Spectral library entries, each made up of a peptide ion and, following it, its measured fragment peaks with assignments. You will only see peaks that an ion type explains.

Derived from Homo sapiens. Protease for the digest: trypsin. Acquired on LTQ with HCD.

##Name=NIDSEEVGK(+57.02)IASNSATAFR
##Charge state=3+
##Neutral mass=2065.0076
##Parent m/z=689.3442
mass/charge        Relative intensity ion
========================================================
120.080            7                  Imm-F
175.118            11                 y1
200.139            100                a2
201.122            8                  internal-ID-CO
203.066            3                  internal-DS
211.106            3                  b2-NH3
217.082            6                  internal-SE
228.134            17                 b2
229.118            5                  internal-ID
243.146            4                  internal-GK(+57.02)
259.092            7                  internal-EE
314.098            11                 internal-DSE-H2O
322.186            3                  y2
332.108            8                  internal-DSE
342.212            4                  internal-VGK(+57.02)
343.161            5                  b3
346.123            6                  internal-SEE
356.228            4                  internal-GK(+57.02)I
393.223            3                  y3
461.150            17                 internal-DSEE
494.271            8                  y4
565.308            6                  y5
611.829            6                  y11++
640.338            9                  y12++
652.341            10                 y6
754.396            4                  y14++
766.380            10                 y7
853.414            29                 y8
862.427            4                  y16++
906.439            3                  y9-H2O
907.426            6                  y9-NH3
919.945            9                  y17++
924.450            58                 y9
1019.524           3                  y10-H2O
1037.535           39                 y10
1222.656           7                  y11
1223.644           3                  y11 M+1
1279.670           32                 y12
1378.736           6                  y13
1379.761           4                  y13 M+1
//
Probability correct: 0.90

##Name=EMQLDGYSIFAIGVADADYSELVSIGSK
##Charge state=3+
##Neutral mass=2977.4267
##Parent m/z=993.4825
mass/charge        Relative intensity ion
========================================================
120.081            100                Imm-F
129.102            28                 y1-H2O
136.076            35                 Imm-Y
147.113            21                 y1
157.097            18                 internal-GV
187.073            14                 internal-AD
199.073            12                 internal-SE-H2O
217.082            30                 internal-SE
233.095            27                 a2
234.143            15                 y2
242.150            16                 internal-QL
243.079            22                 b2-H2O
258.109            16                 internal-ADA
291.167            63                 y3
312.155            18                 internal-SEL-H2O
330.166            17                 internal-SEL
343.163            12                 internal-GVAD
357.179            18                 internal-QLD
371.138            72                 b3-H2O
373.134            21                 internal-ADAD
389.149            34                 b3
404.253            30                 y4
484.223            18                 b4-H2O
491.283            98                 y5
590.349            35                 y6
674.295            12                 b6
703.442            24                 y7
832.473            15                 y8
837.344            18                 b7
907.367            19                 b8-NH3
919.516            34                 y9
950.466            16                 y27+++
1019.465           28                 b9-H2O
1268.645           21                 y12
//
Probability correct: 0.99

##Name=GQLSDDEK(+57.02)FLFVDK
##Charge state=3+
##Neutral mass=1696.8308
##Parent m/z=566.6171
mass/charge        Relative intensity ion
========================================================
120.081            51                 Imm-F
129.102            42                 y1-H2O
130.087            27                 y1-NH3
147.113            47                 y1
158.092            12                 a2
169.061            61                 b2-NH3
186.088            100                b2
244.129            11                 y2-H2O
262.140            86                 y2
318.094            15                 internal-SDD
361.207            28                 y3
508.276            34                 y4
599.310            11                 y9++
621.360            22                 y5
700.342            25                 y11++
768.429            36                 y6
953.547            12                 y7
//
Probability correct: 0.90